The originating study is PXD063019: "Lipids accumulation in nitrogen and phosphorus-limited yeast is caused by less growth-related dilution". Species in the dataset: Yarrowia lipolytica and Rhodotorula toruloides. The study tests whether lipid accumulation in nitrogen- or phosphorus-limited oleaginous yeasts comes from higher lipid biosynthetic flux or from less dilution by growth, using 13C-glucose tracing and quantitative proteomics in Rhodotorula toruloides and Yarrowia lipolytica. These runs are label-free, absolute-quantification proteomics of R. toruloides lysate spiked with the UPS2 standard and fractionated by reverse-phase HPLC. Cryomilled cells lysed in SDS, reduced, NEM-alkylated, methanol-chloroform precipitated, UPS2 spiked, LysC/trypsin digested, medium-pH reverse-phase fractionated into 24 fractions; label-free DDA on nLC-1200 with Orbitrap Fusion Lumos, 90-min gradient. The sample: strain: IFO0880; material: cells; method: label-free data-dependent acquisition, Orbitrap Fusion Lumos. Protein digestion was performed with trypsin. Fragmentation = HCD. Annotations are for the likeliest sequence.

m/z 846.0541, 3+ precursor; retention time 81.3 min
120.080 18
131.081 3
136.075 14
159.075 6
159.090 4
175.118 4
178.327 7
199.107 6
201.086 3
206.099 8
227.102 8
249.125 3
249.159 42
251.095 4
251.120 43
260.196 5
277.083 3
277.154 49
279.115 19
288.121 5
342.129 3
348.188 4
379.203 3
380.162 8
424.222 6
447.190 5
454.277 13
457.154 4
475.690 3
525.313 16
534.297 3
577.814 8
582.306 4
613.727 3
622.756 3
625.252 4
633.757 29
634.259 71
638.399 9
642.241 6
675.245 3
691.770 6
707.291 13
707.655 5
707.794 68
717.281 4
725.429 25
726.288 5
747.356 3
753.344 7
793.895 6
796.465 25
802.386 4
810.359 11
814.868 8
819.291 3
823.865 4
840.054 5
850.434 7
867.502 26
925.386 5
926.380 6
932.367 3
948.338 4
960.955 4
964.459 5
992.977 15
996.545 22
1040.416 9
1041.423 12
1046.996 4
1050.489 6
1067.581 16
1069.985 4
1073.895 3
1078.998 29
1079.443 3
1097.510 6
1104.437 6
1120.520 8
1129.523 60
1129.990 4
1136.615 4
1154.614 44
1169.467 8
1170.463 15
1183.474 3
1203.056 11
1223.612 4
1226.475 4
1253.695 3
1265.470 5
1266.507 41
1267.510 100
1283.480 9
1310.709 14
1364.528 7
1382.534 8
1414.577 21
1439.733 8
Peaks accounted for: 260.20 (y2 +LK), 454.28 (y4 +GH), 525.31 (y5 +A), 638.40 (y6 +L), 725.43 (y7 +S), 796.47 (y8 +A), 867.50 (y9 +A), 996.55 (y10 +E), 1067.58 (y11 +A), 534.30 (y11(2+)), 1154.61 (y12 +S), 577.81 (y12(2+)), 1310.71 (y14 +GV), 1439.73 (y15 +E), 793.90 (y16(2+) +M[Oxidation]), 850.43 (y17(2+) +L), 964.46 (y18(2+) +C[Nethylmaleimide]), 992.98 (y19(2+) +G), 1050.49 (y20(2+) +D), 1079.00 (y21(2+) +G), 1129.52 (y22(2+) +T), 1203.06 (y23(2+) +F), 279.12 (b2 +MF), 380.16 (b3 +T), 1283.48 (b11), 1382.53 (b12 +V), 1047.00 (y21-CH4SO(2+)), 1069.99 (y21-H2O(2+)), 1120.52 (y22-H2O(2+)), 932.37 (b8-H2O), 1265.47 (b11-H2O), 1364.53 (b12-H2O), 251.12 (a2), 840.05 (prec-H2O(3+)), 131.08 (TG-CO internal), 159.08 (TG internal), 201.09 (AE internal), 277.08 (M[Oxidation]E internal), 288.12 (SAE internal), 447.19 (LM[Oxidation]EG internal), 120.08 (Imm-F)
Peptide: MFTGDGC[Nethylmaleimide]LM[Oxidation]EGVSAEAASLAGHLK
Assignment confidence: very high
PTMs: N-ethylmaleimide on C7 and oxidation on M9
Formula: C107H170N28O37S3
Precursor error: -1.5 ppm
Share of listed intensity explained: 43%
Cleavages seen: 21 of 23
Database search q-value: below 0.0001
Measured neutral mass: 2535.140 Da
Peptide ends: one end was not made by the enzyme